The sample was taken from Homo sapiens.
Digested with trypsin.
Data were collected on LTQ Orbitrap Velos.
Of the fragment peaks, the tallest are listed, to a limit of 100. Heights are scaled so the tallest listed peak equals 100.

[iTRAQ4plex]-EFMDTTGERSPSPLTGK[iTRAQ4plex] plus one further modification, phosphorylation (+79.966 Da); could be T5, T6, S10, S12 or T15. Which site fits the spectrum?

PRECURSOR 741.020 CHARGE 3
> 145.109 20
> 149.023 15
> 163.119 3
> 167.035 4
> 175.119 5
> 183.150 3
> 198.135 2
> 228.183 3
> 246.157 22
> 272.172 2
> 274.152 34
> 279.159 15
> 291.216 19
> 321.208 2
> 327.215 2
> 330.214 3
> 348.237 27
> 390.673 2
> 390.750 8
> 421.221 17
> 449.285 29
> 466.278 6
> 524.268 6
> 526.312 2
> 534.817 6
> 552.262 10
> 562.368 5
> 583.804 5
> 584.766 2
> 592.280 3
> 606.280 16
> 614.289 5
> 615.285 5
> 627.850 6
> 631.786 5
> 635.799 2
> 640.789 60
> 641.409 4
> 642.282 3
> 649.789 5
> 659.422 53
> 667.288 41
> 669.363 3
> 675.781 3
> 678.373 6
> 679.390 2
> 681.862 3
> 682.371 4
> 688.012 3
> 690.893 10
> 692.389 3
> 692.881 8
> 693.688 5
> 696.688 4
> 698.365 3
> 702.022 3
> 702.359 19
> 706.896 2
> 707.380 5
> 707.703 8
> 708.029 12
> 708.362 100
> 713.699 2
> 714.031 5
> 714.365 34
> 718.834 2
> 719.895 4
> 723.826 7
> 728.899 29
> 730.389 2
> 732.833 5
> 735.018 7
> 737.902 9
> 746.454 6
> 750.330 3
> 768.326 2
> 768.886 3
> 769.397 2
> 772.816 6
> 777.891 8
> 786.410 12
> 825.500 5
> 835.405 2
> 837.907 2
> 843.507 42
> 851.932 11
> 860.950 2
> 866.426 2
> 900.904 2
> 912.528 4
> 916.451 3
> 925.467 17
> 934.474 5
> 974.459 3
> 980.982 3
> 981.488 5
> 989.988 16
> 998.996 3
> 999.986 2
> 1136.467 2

So it is S10: [iTRAQ4plex]-EFMDTTGERS[Phospho]PSPLTGK[iTRAQ4plex]. Fits S10, not S12: y6 at 746.454 and y7 at 843.507. S10, not T6, is consistent with y9^2+ at 583.804 and b9^2+ at 606.280. With the modification on S10 there is a fit to y9^2+ at 583.804 and b9^2+ at 606.280; with it on T5 there is not.

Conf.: confident
Annotation:
tag ion	145.109
a1	246.157
b1	274.152
y1	291.216
y5-18^2+	321.208
y5^2+	330.214
y2	348.237
b2	421.221
y3	449.285
a3	524.268
y9-98^2+	534.817
b3	552.262
y4	562.368
y9^2+	583.804
b9^2+	606.280
y11-98^2+	627.850
b10-98^2+	640.789
y5-18	641.409
y5	659.422
b4	667.288
y12-98^2+	678.373
precursor-98^3+	708.362
y13-98^2+	728.899
b12-98^2+	732.833
precursor-18^3+	735.018
y6	746.454
b5-18	750.330
y13-18^2+	768.886
y13-18^2+ M+1	769.397
b12-18^2+	772.816
y13^2+	777.891
y14-98^2+	786.410
y7-18	825.500
y14^2+	835.405
b14-98^2+	837.907
y7	843.507
y15-98^2+	851.932
y8-98	912.528
y16-98^2+	925.467
y16^2+	974.459